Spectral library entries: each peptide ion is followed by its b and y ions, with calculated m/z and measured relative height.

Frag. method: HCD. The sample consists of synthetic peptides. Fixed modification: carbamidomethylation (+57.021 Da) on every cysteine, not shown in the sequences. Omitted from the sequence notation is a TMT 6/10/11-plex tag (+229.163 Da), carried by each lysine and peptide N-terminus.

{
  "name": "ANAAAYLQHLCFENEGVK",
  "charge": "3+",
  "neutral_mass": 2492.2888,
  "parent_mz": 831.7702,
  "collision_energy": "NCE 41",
  "MZ": [301.207, 376.276, 415.250, 452.750, 475.344, 486.287, 532.366, 557.324, 585.317, 628.362, 641.859, 661.408, 721.874, 775.451, 791.425, 904.494, 1032.568, 1051.562, 1169.626, 1211.593, 1324.677],
  "rel": [1000, 4800, 1300, 200, 700, 2300, 2600, 4500, 700, 10000, 200, 1000, 100, 1200, 7402, 3999, 3000, 600, 100, 800, 300],
  "annotation": ["b1", "y1", "b2", "y6++", "y2", "b3", "y3", "b4", "b9++", "b5", "b10++", "y4", "b11++", "y5", "b6", "y6", "b8", "y7", "b9", "y8", "y9"]
}

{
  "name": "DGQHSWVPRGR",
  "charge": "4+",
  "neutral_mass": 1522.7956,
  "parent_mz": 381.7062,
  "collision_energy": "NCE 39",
  "MZ": [175.119, 194.624, 232.140, 243.151, 292.685, 332.182, 334.172, 345.197, 377.688, 385.725, 402.219, 429.241, 485.294, 497.770, 530.277, 584.363, 667.336, 770.442, 857.474],
  "rel": [1600, 100, 1801, 3301, 2100, 900, 1100, 5698, 1300, 3301, 5698, 10000, 2300, 800, 5298, 500, 100, 100, 100],
  "annotation": ["y1", "y3++", "y2", "y4++", "y5++", "y8+++", "b4++", "b1", "b5++", "y6++", "b2", "y7++", "y4", "y8++", "b3", "y5", "b4", "y6", "y7"]
}

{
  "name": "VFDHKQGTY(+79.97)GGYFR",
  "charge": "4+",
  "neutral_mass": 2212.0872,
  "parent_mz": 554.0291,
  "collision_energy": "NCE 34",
  "MZ": [175.119, 243.129, 322.187, 329.239, 362.555, 364.700, 405.241, 424.248, 457.931, 472.189, 476.307, 485.251, 500.700, 538.941, 541.594, 542.272, 543.329, 557.948, 564.729, 576.955, 579.936, 591.334, 599.294, 607.358, 628.959, 631.310, 635.869, 680.332, 728.393, 743.358, 811.888, 842.323, 864.929, 942.935, 943.371, 946.461, 1000.392],
  "rel": [3000, 100, 1600, 1000, 7002, 6899, 8301, 6001, 2400, 2000, 800, 900, 1100, 1400, 2400, 2400, 9600, 800, 600, 1899, 200, 10000, 5898, 2500, 300, 300, 1200, 800, 400, 2100, 100, 2700, 400, 100, 1200, 200, 2500],
  "annotation": ["y1", "y3++", "y2", "b1", "b5+++", "b4++", "b6+++", "b7+++", "b8+++", "y7++", "b2", "y3", "y8++", "b9+++", "y11+++", "y4", "b5++", "b10+++", "y9++", "b11+++", "y12+++", "b3", "y5", "b6++", "y13+++", "b12+++", "b7++", "b13+++", "b4", "y10++", "y11++", "y6", "b11++", "y13++", "y7", "b12++", "y8"]
}

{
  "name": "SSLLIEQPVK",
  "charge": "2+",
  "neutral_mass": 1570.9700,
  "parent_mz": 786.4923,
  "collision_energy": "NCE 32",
  "MZ": [317.202, 376.276, 404.234, 475.344, 517.318, 572.397, 630.402, 700.456, 743.486, 829.498, 872.529, 942.582, 1000.588, 1055.666, 1097.640, 1168.750, 1196.709, 1255.782],
  "rel": [1700, 5400, 2300, 400, 4600, 10000, 7100, 2400, 4500, 3999, 4700, 3000, 4800, 1700, 200, 500, 1000, 700],
  "annotation": ["b1", "y1", "b2", "y2", "b3", "y3", "b4", "y4", "b5", "y5", "b6", "y6", "b7", "y7", "b8", "y8", "b9", "y9"]
}

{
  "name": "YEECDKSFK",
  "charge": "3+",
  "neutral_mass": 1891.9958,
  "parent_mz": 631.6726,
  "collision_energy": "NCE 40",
  "MZ": [376.276, 393.234, 484.321, 522.276, 523.344, 541.834, 610.376, 621.849, 642.321, 651.319, 685.837, 686.371, 750.892, 759.371, 811.349, 926.376, 967.634, 1082.661, 1371.734],
  "rel": [7202, 4399, 10000, 4299, 2900, 800, 5498, 1700, 1000, 3301, 1100, 2100, 2300, 600, 900, 9800, 800, 300, 400],
  "annotation": ["y1", "b1", "y4++", "b2", "y2", "y5++", "y3", "y6++", "b6++", "b3", "b7++", "y7++", "y8++", "b8++", "b4", "b5", "y4", "y5", "y7"]
}

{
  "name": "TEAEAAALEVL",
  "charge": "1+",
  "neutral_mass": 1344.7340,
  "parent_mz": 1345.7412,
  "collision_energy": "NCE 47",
  "MZ": [331.218, 460.260, 473.297, 531.298, 660.340, 731.377, 802.414, 873.452],
  "rel": [4500, 10000, 100, 5298, 10000, 4800, 1700, 300],
  "annotation": ["b1", "b2", "y4", "b3", "b4", "b5", "b6", "b7"]
}

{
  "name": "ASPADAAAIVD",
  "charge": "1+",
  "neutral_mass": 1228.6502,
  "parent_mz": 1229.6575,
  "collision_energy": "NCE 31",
  "MZ": [301.207, 388.239, 556.329, 671.356, 742.393, 813.430, 842.425, 884.468, 997.552, 1096.620],
  "rel": [1700, 3601, 1100, 10000, 3301, 5000, 200, 8198, 5601, 2500],
  "annotation": ["b1", "b2", "b4", "b5", "b6", "b7", "y9", "b8", "b9", "b10"]
}

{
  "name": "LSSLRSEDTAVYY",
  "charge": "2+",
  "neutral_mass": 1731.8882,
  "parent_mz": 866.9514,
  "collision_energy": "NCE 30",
  "MZ": [182.081, 343.254, 345.145, 430.286, 437.271, 501.793, 517.318, 559.306, 609.830, 630.402, 645.349, 694.883, 776.414, 786.503, 1117.605, 1218.653, 1289.690, 1303.616, 1388.758, 1390.649],
  "rel": [800, 1200, 3601, 400, 200, 900, 300, 8799, 2100, 400, 7700, 10000, 5000, 100, 600, 200, 800, 100, 900, 400],
  "annotation": ["y1", "b1", "y2", "b2", "b6++", "b7++", "b3", "b8++", "b9++", "b4", "b10++", "b11++", "b12++", "b5", "b8", "b9", "b10", "y11", "b11", "y12"]
}

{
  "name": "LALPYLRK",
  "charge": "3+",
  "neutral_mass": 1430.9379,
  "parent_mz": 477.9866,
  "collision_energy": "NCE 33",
  "MZ": [266.692, 323.234, 343.254, 376.276, 414.291, 453.292, 509.834, 527.375, 528.842, 532.377, 545.353, 624.428, 787.492, 900.576, 905.577],
  "rel": [200, 400, 1700, 3799, 3401, 1600, 1000, 10000, 1600, 200, 3799, 300, 2100, 300, 700],
  "annotation": ["y2++", "y3++", "b1", "y1", "b2", "y5++", "y6++", "b3", "b7++", "y2", "y7++", "b4", "b5", "b6", "y5"]
}

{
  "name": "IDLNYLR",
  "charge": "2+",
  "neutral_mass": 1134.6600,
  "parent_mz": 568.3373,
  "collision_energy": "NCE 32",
  "MZ": [175.119, 288.203, 343.254, 451.266, 458.281, 565.309, 571.365, 678.393, 685.408, 793.420, 848.472, 961.556],
  "rel": [9902, 500, 1899, 600, 8799, 700, 1801, 10000, 8999, 3899, 8901, 4800],
  "annotation": ["y1", "y2", "b1", "y3", "b2", "y4", "b3", "y5", "b4", "y6", "b5", "b6"]
}

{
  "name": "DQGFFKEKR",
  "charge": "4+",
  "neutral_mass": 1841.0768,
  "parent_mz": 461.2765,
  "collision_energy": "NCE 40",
  "MZ": [175.119, 266.692, 331.213, 340.231, 345.197, 389.253, 438.276, 457.283, 473.256, 499.970, 509.842, 530.277, 532.377, 556.662, 583.377, 591.340, 655.861, 661.419, 677.346, 685.421, 824.414],
  "rel": [10000, 8398, 400, 400, 9199, 800, 600, 2500, 2900, 7202, 300, 7002, 400, 5000, 700, 1300, 2500, 700, 2100, 600, 500],
  "annotation": ["y1", "y2++", "y3++", "y4+++", "b1", "y5+++", "y6+++", "y7+++", "b2", "y8+++", "y4++", "b3", "y2", "b8+++", "y5++", "b6++", "b7++", "y3", "b4", "y7++", "b5"]
}